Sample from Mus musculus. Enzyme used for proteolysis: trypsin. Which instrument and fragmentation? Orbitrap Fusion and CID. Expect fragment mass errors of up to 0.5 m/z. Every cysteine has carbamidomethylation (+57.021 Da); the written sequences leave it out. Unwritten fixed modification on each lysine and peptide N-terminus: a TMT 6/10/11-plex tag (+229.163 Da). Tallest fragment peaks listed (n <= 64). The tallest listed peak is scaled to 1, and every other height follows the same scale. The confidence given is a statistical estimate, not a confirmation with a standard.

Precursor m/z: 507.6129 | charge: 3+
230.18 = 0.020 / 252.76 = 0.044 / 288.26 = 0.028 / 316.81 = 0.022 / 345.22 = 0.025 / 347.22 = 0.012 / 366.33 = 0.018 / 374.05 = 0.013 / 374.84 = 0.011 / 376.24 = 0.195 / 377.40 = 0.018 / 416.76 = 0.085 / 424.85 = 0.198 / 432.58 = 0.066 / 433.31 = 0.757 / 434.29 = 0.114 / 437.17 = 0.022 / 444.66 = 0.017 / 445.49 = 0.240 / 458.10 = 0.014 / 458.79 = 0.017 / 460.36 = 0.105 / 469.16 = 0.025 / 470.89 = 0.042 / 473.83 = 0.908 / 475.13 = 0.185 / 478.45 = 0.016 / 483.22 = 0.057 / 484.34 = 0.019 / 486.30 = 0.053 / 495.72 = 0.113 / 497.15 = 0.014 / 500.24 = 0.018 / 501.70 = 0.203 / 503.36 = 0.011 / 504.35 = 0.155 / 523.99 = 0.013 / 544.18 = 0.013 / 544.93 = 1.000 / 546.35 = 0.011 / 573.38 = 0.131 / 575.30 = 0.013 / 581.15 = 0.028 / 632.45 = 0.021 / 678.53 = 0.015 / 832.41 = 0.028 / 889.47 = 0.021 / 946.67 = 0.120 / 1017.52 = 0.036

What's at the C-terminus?
Lysine (K)

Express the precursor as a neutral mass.
1519.817 Da, i.e. (m/z − 1.00728) × 3.

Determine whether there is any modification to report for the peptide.
Yes, this peptide has phosphorylation on T3.

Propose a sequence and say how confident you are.
LGT[Phospho]PPGGGAAGK
Confidence: high

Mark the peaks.
- 376.24: y1
- 433.31: y2
- 504.35: y3
- 252.76: y3^2
- 288.26: y4^2
- 632.45: y5
- 316.81: y5^2
- 345.22: y6^2
- 470.89: y9^2
- 832.41: b6
- 416.76: b6^2
- 889.47: b7
- 445.49: b7^2
- 473.83: b8^2
- 1017.52: b9
- 544.93: b10^2
- 573.38: b11^2
- 486.30: y3-H2O
- 483.22: b3-H3PO4
- 424.85: b8-H3PO4^2
- 460.36: b9-H3PO4^2
- 495.72: b10-H3PO4^2
- 475.13: precursor-H3PO4^3
- 501.70: precursor-H2O^3
- 377.40: y1 isotope
- 434.29: y2 isotope
- 484.34: b3-H3PO4 isotope

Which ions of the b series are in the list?
b6, b7, b8, b9, b10 and b11.